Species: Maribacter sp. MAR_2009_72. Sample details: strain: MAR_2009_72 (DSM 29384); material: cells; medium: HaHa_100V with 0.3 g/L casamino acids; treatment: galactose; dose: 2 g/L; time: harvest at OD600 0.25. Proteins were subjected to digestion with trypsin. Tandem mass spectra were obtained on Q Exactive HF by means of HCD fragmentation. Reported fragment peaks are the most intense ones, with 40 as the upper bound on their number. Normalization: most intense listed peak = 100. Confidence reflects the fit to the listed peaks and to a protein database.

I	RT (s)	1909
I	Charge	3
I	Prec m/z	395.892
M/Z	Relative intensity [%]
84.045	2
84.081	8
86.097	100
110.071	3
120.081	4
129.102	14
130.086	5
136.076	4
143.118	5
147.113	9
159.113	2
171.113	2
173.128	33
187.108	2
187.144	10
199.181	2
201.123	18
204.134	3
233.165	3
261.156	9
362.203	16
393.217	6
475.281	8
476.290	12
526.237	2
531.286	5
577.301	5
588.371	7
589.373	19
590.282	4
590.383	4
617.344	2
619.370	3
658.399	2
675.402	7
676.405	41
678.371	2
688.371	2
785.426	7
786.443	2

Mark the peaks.
147.113 y1 +K | 617.344 y5 | 688.371 y6 +A | 785.426 y7 +P | 393.217 y7^2 | 187.108 b2 +VS | 129.102 y1-H2O | 130.086 y1-NH3 | 159.113 a2 | 526.237 internal PAGHY | 84.081 imm K-NH3 | 86.097 imm L/I | 110.071 imm H | 136.076 imm Y

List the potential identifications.
VSLTPAGHYLK
Certainty: 0.99
Probably co-isolated: ISIITGGK (2+), giving 201.123 b2 | 204.134 y2 | 261.156 y3 | 362.203 y4 | 588.371 y6 | 675.402 y7